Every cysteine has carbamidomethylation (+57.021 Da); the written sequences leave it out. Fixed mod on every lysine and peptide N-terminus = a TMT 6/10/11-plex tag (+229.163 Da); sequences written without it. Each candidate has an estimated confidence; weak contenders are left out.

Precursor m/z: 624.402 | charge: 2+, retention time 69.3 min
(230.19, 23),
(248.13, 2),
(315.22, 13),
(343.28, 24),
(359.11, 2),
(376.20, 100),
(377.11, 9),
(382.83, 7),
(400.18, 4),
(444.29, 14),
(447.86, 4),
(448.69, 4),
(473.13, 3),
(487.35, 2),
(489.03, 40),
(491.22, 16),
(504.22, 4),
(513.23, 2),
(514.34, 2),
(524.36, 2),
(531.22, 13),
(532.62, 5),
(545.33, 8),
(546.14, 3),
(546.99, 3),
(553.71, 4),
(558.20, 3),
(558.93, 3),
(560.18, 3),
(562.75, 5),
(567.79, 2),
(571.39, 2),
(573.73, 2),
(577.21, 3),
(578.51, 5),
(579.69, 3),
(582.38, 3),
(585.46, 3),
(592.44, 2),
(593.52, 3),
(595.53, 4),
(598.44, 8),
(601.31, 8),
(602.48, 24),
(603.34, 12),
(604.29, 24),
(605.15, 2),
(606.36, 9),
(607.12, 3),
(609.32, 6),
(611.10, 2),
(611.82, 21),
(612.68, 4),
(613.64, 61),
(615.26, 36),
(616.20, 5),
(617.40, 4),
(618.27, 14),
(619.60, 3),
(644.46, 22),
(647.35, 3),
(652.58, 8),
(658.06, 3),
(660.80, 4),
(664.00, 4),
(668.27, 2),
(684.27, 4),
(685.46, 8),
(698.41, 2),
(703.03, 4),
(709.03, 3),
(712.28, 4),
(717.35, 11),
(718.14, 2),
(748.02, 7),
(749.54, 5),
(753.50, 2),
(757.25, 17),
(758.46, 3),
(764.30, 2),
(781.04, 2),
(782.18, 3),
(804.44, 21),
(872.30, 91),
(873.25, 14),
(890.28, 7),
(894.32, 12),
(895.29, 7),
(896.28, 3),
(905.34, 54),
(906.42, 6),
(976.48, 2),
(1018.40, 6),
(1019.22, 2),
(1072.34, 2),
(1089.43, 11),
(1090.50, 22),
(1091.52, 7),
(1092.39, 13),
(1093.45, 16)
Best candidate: ITSLLDK, probability 99%
PTMs: only the fixed ones
Formula: C51[13C]8H104N10[15N]2O16
Bonds covered: 6 of 6
Order not fixed by the main ion series: none
Peak annotations:
376.20,y1
872.30,b6
905.34,y6
615.26,p-H2O 2+
604.29,y3
343.28,b1
644.46,b4
804.44,y5
757.25,b5
491.22,y2
873.25,b6 13C
444.29,b2
531.22,b3
315.22,a1
717.35,y4
377.11,y1 13C
906.42,y6 13C
605.15,y3 13C
513.23,b3-H2O

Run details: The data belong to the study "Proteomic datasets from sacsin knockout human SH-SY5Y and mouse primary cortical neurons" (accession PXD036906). The biological material was derived from Mus musculus. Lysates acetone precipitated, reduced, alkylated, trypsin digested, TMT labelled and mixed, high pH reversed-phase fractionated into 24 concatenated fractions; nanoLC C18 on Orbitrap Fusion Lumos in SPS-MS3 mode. Protease: trypsin. These are CID spectra. Fragment masses are of low resolution, good to about 0.5 m/z.